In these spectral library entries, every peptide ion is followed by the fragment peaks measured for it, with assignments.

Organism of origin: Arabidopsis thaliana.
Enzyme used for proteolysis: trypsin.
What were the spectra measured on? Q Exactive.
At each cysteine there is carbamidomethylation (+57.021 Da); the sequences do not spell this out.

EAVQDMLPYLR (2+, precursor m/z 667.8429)
509.263[20] = y8-18(2+), 525.231[17] = b5-18, 531.293[12] = y4-17, 548.316[80] = y4, 661.402[31] = y5
792.446[48] = y6, 907.470[100] = y7, 1018.501[28] = y8-17, 1035.529[93] = y8, 1134.591[19] = y9
How sure: confident

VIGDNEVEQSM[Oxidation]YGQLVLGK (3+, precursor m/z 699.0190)
317.207[57], 470.188[9], 487.219[6], 498.191[13], 515.213[19]
529.370[21] = y5, 561.304[11], 579.315[8], 583.281[5], 586.299[4]
600.308[4], 611.262[16] = b6-17, 614.282[7], 628.296[30] = b6, 640.400[8] = y6-17
644.272[9], 657.435[9] = y6, 682.370[5], 691.347[5], 703.386[5]
710.336[9] = b7-17, 714.452[76] = y7, 727.367[31] = b7, 757.340[8], 790.359[6]
828.415[5] = a8, 839.380[8] = b8-17, 856.401[19] = b8, 871.444[6], 877.518[100] = y8
910.447[6], 923.490[5], 960.551[8] = y9-64, 963.513[10], 976.446[8]
984.458[9] = b9, 1024.548[22] = y9, 1047.585[20] = y10-64, 1053.480[15] = b10-18, 1111.580[54] = y10
1201.525[9] = b11-17, 1218.548[15] = b11, 1239.633[20] = y11, 1304.687[20] = y12-64, 1350.678[19] = y12-18
1368.690[27] = y12
How sure: confident

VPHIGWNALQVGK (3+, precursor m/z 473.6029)
372.217[47], 402.719[17] = b7(2+), 414.226[79], 431.263[55] = y4, 487.250[19]
497.854[13], 504.294[15] = b5, 544.346[100] = y5, 563.317[13], 591.303[32] = int. PHIGW
608.299[15], 615.386[61] = y6, 652.360[13], 674.336[34], 679.315[13]
690.369[17] = b6, 705.349[52] = int. PHIGWN, 729.427[34] = y7, 735.395[18], 776.385[25]
804.410[59] = b7, 821.380[16], 875.457[59] = b8, 955.509[14] = y9-17, 972.526[17] = y9
1285.078[18]
How sure: confident